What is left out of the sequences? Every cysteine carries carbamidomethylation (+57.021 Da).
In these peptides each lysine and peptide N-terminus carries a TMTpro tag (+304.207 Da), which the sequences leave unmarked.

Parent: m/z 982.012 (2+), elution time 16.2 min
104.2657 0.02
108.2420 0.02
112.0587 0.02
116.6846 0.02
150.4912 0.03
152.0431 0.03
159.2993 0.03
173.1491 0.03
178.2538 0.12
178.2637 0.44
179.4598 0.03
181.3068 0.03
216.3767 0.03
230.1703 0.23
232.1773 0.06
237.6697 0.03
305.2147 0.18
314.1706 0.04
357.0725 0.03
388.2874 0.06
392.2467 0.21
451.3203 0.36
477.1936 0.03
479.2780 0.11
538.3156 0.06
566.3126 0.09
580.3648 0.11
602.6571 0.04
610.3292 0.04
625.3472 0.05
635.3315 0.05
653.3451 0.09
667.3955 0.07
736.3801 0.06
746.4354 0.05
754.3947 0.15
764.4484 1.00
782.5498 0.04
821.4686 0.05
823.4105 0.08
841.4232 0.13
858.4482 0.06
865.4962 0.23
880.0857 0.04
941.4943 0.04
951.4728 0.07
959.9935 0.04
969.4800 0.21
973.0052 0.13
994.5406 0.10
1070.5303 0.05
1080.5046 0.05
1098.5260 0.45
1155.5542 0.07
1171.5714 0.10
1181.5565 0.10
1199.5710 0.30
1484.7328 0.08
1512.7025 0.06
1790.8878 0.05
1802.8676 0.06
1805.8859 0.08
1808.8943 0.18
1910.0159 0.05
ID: SSSSTSQETPSEK, 99%
Formula: C68[13C]14H137N17[15N]4O33
Theoretical neutral mass: 1962.0039 Da
Share of listed intensity explained: 69%
Bond coverage: 12 of 12
Protein: Protein FAM210A (Fam210a, Q8BGY7)
Protein positions: 97-109
Taxon: Mus musculus
Termini: one end was not made by the enzyme
Order not fixed by the main ion series: none
Marked peaks:
- whole tag, 305.2147
- b1, 392.2467
- y1, 451.3203
- b2, 479.2780
- a3, 538.3156
- b3, 566.3126
- y2, 580.3648
- a4, 625.3472
- b4-H2O, 635.3315
- b4, 653.3451
- y3, 667.3955
- b5-H2O, 736.3801
- y4-H2O, 746.4354
- b5, 754.3947
- y4, 764.4484
- b6-H2O, 823.4105
- b6, 841.4232
- y5, 865.4962
- b7-H2O, 951.4728
- b7, 969.4800
- parent-H2O²⁺, 973.0052
- y6, 994.5406
- a8, 1070.5303
- b8-H2O, 1080.5046
- b8, 1098.5260
- a9, 1171.5714
- b9-H2O, 1181.5565
- b9, 1199.5710
- y11, 1484.7328
- b12, 1512.7025

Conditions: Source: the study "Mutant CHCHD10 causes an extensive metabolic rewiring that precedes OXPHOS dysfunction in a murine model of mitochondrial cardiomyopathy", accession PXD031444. Taxon: Mus musculus. Sample details: material: heart. The digesting enzyme was trypsin. Recorded with HCD fragmentation (instrument: Orbitrap Fusion Lumos).